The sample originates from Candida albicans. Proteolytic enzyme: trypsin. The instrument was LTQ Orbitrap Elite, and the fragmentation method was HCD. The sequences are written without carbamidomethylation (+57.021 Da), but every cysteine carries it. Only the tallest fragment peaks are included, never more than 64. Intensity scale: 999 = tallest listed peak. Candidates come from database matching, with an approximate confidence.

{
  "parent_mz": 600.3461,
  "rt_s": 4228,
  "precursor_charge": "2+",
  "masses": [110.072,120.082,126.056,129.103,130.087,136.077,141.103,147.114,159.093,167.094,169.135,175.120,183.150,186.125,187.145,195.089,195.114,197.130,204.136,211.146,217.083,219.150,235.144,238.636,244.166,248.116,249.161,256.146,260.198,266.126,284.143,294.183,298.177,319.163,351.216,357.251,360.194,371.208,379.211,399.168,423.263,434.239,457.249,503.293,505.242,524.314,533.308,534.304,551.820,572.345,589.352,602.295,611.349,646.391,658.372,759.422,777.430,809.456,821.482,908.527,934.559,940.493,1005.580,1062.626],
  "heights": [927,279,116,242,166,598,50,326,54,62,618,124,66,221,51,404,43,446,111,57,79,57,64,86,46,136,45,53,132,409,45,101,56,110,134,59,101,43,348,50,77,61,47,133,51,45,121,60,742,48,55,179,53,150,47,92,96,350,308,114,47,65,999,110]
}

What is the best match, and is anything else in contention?
HGAIPLSTYLK (0.99)

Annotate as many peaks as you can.
110.072 imm H | 129.103 y(1)-H2O | 130.087 y(1)-NH3 | 136.077 imm Y | 147.114 y(1) | 167.094 a(2) | 183.150 internal IP-CO | 195.089 b(2) | 211.146 internal IP | 238.636 b(5)^2+ | 248.116 b(3)-H2O | 260.198 y(2) | 266.126 b(3) | 298.177 internal PLS | 351.216 a(4) | 379.211 b(4) | 423.263 y(3) | 524.314 y(4) | 589.352 b(6) | 611.349 y(5) | 658.372 b(7)-H2O | 759.422 b(8)-H2O | 777.430 b(8) | 821.482 y(7) | 934.559 y(8) | 940.493 b(9) | 1062.626 y(10)

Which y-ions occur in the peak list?
y1, y2, y3, y4, y5, y7, y8 and y10.

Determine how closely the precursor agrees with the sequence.
The m/z should be 600.3428 in theory, so the error is +5.5 ppm.